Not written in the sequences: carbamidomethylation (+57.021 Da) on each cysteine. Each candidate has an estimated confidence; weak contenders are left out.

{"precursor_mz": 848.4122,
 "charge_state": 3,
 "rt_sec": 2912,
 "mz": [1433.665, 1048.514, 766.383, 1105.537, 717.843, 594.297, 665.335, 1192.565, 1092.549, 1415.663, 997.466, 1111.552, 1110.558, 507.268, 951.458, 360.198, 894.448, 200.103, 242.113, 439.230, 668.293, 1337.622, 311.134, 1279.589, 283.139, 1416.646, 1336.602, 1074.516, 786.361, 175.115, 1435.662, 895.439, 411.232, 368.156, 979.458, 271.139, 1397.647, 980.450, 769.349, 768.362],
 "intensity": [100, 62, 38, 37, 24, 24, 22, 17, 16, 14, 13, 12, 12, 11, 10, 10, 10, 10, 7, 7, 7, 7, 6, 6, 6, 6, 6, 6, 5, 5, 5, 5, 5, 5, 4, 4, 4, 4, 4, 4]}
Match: AQAGGSSLGGPGGLPGSSGPGQTASFGQR
Confidence in the match: 99%
Runners-up: nothing close
Formula: C105H167N35O39
Theoretical neutral mass: 2542.2160 Da
Cleavages seen: 17 of 28
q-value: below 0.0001
Protein match: SLY1 protein (SMACR_07829, A0A8S8ZNL5)
Position in protein: 615-643
Species: Sordaria macrospora
Order not shown by the fragments: A1-Q2, G4-G10, P11-G13, G27-R29
Fragment matches: 200.103 b2, 242.113 internal PGS, 271.139 b3, 283.139 internal PGQ, 311.134 b4-17, 360.198 y3, 368.156 b5-17, 507.268 y4, 594.297 y5, 665.335 y6, 766.383 y7, 768.362 b10-18, 769.349 b10-17, 786.361 b10, 894.448 y8, 951.458 y9, 979.458 b13-18, 980.450 b13-17, 997.466 b13, 1048.514 y10, 1092.549 b14-18, 1105.537 y11, 1110.558 b14, 1192.565 y12, 1279.589 y13, 1336.602 y14, 1415.663 y15-18, 1416.646 y15-17, 1433.665 y15

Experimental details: Sample source (organism): Sordaria macrospora. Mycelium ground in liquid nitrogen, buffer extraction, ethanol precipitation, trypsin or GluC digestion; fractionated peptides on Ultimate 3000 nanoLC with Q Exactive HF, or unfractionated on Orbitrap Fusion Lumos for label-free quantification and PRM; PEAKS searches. The sample was digested using trypsin.